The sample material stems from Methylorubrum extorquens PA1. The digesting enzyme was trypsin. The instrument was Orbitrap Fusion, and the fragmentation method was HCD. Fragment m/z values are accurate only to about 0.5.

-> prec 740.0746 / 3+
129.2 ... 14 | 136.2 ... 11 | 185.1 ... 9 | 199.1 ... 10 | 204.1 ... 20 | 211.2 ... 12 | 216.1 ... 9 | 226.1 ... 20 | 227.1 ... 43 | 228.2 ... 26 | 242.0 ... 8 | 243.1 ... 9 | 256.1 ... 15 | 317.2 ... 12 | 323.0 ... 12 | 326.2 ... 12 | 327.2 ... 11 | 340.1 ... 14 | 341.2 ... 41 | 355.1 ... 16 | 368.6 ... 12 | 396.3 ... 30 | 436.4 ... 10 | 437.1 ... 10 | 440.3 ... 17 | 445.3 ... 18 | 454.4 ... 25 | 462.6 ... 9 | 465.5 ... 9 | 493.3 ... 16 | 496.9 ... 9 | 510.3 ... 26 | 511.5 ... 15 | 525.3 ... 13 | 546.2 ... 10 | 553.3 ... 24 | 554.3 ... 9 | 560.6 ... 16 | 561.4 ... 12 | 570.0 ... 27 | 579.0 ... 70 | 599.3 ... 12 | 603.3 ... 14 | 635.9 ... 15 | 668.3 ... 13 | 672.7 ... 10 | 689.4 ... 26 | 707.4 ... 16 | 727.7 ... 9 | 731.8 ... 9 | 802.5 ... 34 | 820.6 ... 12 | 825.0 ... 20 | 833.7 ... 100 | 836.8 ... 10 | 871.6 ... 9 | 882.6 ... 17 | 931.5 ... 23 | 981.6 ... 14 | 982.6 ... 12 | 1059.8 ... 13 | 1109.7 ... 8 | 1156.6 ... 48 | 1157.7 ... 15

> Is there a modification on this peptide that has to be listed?
Negative.

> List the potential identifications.
  ILVQVPGLQNPQELEDQLGK	high

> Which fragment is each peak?
y15++ 833.7, y10++ 579.0, y10 1156.6, b2 227.1, y7 802.5, y6 or b7-H2O 689.4, b4 454.4, b5 553.3, y8 931.5, y2 204.1, y4 445.3, b7 707.4, y10 M+1 1157.7, y11++ 635.9, a5 525.3, y3 317.2, b8 820.6, b3 326.2, b5 M+1 554.3

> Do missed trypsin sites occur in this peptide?
It has none.

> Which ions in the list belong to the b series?
b2, b3, b4, b5, b7 and b8.